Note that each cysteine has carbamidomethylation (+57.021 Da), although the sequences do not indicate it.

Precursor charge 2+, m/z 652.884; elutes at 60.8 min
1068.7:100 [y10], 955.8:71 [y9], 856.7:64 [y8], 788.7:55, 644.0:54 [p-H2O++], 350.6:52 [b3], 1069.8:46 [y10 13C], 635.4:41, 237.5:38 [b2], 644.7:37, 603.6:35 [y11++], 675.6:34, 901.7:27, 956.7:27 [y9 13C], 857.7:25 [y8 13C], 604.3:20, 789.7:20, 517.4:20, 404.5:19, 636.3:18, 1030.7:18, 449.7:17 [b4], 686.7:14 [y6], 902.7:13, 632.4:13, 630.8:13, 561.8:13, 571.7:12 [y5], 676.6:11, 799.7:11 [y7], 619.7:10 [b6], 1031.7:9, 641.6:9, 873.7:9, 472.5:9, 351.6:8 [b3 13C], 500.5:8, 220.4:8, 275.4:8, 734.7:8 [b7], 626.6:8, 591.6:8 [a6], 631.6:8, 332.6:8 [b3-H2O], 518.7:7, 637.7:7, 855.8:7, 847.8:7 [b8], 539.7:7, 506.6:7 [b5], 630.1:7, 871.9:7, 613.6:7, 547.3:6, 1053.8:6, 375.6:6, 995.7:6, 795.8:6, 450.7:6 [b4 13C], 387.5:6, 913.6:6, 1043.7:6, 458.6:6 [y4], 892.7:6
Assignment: VHLVGIDIFTGK(+6)
Est. probability: 99%
Chemical formula: C55[13C]6H99N15O16
Explained intensity: 53%
Cleavages seen: 8 of 11

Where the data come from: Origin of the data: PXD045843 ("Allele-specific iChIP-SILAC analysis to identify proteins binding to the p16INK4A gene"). The specimen is from Homo sapiens. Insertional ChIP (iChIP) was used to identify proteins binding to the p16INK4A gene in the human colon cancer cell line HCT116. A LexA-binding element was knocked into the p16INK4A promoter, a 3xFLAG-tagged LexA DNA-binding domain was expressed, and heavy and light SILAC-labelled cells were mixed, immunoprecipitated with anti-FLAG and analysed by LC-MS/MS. The sample: strain: HCT116; material: cells; treatment: anti-FLAG immunoprecipitation (iChIP of p16INK4A locus). Enzymatic digestion was performed using trypsin. The fragmentation method was CID, and the measurements were made on LTQ Orbitrap Velos. Fragments were measured at unit resolution, so match them within 0.5 m/z.